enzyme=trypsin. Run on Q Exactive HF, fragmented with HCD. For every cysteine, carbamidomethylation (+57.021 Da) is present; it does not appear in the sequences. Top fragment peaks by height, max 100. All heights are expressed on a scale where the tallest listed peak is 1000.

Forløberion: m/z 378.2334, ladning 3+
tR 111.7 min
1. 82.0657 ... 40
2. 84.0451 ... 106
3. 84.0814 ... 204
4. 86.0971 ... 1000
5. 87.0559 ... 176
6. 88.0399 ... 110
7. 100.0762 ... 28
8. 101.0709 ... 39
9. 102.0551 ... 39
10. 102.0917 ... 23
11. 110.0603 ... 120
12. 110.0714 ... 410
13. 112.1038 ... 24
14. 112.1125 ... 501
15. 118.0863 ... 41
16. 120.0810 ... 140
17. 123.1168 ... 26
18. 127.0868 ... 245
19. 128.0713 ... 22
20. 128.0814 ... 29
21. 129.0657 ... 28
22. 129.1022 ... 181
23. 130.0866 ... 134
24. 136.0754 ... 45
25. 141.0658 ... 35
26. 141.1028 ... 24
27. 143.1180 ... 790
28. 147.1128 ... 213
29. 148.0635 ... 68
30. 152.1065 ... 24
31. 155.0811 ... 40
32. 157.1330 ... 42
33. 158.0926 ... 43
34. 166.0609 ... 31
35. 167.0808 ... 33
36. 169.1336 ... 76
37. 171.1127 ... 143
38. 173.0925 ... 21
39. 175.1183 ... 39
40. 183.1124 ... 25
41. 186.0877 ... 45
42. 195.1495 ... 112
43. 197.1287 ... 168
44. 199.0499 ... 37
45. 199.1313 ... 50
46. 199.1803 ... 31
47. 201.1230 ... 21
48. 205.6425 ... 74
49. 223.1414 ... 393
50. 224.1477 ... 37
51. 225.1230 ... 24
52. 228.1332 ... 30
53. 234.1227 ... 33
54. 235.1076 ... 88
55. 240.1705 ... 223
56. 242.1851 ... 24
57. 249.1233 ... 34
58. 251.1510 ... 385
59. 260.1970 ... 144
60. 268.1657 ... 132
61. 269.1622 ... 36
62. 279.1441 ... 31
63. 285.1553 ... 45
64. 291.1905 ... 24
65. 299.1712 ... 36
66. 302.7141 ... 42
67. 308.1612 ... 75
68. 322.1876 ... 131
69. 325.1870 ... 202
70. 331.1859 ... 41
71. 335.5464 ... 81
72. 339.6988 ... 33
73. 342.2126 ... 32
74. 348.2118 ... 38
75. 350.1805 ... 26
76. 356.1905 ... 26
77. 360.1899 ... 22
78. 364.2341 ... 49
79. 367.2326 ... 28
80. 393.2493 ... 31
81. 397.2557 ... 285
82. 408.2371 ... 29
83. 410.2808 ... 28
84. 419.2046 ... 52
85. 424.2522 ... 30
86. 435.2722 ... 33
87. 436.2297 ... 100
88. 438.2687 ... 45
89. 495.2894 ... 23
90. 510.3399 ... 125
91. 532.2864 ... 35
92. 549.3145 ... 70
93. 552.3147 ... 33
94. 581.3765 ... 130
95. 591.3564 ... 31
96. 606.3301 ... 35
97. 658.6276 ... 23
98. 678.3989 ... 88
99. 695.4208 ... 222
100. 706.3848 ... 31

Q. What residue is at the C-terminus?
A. Lysine, symbol K.

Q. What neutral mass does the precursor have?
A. The value is 1131.678 Da, the product of (m/z − 1.00728) and 3.

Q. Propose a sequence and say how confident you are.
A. [Delta:H(2)C(2)]-QLGINALHIK
Assignment confidence: high, 90%
Lower-ranked matches: nothing close

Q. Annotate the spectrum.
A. 84.0451 imm. Q-NH3, 84.0814 imm. K-NH3, 86.0971 imm. L/I, 87.0559 imm. N, 101.0709 imm. Q, 110.0714 imm. H, 127.0868 a1, 129.1022 y1-H2O, 130.0866 y1-NH3, 147.1128 y1, 155.0811 b1, 199.1313 y3(2+), 240.1705 a2, 242.1851 y2-H2O, 260.1970 y2, 268.1657 b2, 285.1553 internal GIN, 291.1905 y5(2+), 299.1712 internal INA, 308.1612 b3-NH3, 322.1876 internal ALH, 325.1870 b3, 339.6988 y6-NH3(2+), 348.2118 y6(2+), 356.1905 internal GINA, 364.2341 internal LHI, 397.2557 y3, 435.2722 internal ALHI, 436.2297 internal NALH, 438.2687 b4, 510.3399 y4, 552.3147 b5, 581.3765 y5, 606.3301 b6-NH3, 678.3989 y6-NH3, 695.4208 y6

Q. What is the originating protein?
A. Small ribosomal subunit protein uS11 (rps-14, P48150, Caenorhabditis elegans), residues 88 to 97.

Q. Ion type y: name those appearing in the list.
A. y1, y2, y3, y4, y5 and y6.